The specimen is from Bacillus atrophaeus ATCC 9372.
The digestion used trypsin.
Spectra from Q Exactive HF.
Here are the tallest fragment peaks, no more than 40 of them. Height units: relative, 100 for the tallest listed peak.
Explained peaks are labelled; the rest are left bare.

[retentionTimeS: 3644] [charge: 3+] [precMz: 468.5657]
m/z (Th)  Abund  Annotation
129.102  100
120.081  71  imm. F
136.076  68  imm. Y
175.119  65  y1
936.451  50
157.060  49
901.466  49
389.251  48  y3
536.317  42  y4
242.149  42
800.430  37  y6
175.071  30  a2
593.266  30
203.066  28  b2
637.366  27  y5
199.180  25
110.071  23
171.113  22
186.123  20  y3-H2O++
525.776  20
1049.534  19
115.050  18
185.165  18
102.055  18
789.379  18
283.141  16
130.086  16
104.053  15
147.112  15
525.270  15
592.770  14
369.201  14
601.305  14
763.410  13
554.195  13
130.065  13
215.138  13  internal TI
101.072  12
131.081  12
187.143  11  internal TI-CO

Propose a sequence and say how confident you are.
SDDGKTYTFTIR, 0.99
Likely co-fragmented peptide: LGAIIFNNEEKR (3+, m/z 468.59): b2 171.113, b3 242.149, y6 789.379, y7 936.451, y8 1049.534